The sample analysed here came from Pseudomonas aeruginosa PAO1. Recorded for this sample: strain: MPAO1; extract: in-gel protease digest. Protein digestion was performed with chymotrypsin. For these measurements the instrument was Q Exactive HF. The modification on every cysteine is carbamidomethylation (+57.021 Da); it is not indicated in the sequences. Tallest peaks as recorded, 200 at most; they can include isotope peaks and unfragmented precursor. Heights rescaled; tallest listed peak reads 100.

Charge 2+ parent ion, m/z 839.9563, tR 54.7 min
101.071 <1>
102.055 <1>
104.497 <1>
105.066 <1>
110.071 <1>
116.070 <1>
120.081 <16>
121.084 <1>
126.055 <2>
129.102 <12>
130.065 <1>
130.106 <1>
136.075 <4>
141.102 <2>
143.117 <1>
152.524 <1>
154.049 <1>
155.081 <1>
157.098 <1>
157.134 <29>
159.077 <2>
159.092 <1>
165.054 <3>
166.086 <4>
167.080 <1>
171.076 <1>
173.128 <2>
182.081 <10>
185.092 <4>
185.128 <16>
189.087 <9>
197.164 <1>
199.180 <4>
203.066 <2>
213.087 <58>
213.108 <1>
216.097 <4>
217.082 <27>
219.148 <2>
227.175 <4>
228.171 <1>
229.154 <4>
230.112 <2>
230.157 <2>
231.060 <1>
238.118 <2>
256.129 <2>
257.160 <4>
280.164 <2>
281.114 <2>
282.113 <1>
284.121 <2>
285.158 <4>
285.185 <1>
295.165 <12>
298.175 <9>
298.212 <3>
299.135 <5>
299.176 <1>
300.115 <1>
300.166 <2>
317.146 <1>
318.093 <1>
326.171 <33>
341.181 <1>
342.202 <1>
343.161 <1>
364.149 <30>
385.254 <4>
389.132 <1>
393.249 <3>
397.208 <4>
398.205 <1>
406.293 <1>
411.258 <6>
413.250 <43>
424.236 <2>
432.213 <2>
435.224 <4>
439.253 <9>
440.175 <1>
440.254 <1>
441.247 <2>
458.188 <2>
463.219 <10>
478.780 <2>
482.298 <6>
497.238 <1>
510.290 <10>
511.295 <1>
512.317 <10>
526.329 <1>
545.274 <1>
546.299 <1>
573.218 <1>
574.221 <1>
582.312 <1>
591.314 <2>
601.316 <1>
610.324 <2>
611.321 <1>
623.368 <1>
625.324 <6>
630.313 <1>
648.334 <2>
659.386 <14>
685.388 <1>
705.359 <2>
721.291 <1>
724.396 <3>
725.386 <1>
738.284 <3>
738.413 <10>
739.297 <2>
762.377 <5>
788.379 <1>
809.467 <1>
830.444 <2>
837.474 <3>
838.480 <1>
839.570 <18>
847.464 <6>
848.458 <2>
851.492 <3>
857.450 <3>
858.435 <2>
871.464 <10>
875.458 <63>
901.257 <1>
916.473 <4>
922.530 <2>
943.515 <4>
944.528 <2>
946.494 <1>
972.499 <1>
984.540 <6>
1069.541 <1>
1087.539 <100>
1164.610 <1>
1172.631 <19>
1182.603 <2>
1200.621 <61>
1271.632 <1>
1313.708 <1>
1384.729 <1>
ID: SEFVKGGGIPDLIAIY [very high]
PTMs: none | Calculated monoisotopic mass: 1677.8978 Da | Explained intensity: 65% | Precursor neutral mass: 1677.898 Da | Specificity: one end was not made by the enzyme | Order not fixed by the main ion series: S1-E2, P10-D11
Fragment ions:
* 1087.539 = b11
* 875.458 = b9
* 1200.621 = b12
* 213.087 = int. PD
* 326.171 = int. IPD
* 364.149 = b3
* 157.134 = int. IA-28
* 217.082 = b2
* 1172.631 = a12
* 120.081 = Imm-F
* 185.128 = int. IA
* 295.165 = y2
* 463.219 = b4
* 182.081 = y1
* 510.290 = int. PDLIA
* 439.253 = int. IPDL
* 189.087 = a2
* 847.464 = a9
* 762.377 = b8
* 285.158 = int. GGGI
* 185.092 = int. PD-28
* 136.075 = Imm-Y
* 227.175 = int. LI
* 199.180 = int. LI-28
* 435.224 = a4
* 298.212 = int. LIA
* 857.450 = b9-18
* 1182.603 = b12-18
* 858.435 = b9-17
* 591.314 = b5
* 705.359 = b7
* 648.334 = b6
* 300.166 = int. KGGG
* 1313.708 = b13
* 228.171 = int. VK
* 342.202 = int. DLI
* 102.055 = Imm-E
* 121.084 = Imm-F iso1
* 440.254 = int. IPDL iso1
* 511.295 = int. PDLIA iso1